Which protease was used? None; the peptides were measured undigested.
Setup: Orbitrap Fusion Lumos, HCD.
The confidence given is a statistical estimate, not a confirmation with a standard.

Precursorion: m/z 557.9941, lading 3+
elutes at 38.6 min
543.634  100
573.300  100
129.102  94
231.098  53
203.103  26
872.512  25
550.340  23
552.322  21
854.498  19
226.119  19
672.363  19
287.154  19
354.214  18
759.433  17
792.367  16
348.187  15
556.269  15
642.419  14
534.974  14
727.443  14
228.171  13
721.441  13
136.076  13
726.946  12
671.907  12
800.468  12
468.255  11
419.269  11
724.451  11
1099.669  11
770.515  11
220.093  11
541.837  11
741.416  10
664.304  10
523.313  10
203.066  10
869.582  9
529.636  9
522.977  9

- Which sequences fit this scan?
  1) TEVKTVTIKVPQKNS, 99%

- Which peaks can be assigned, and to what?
  y5 573.300; b2 231.098; a2 203.103; b8 872.512; b10^2 550.340; precursor-NH3^3 552.322; b8-H2O 854.498; internal PQ 226.119; y6 672.363; y5^2 287.154; internal PQK 354.214; b7 759.433; y3 348.187; y5-NH3 556.269; b13^2 13C 727.443; internal VK 228.171; y13^2 721.441; b13^2 726.946; y12^2 671.907; y7 800.468; internal PQKN 468.255; b10 1099.669; y2 220.093; b7-H2O 741.416; y2-NH3 203.066

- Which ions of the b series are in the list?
  b2, b7, b8, b10 and b13.

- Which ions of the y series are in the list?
  y2, y3, y5, y6, y7, y12 and y13.

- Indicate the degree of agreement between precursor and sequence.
  Against the calculated m/z of 557.9928, the error is +2.3 ppm.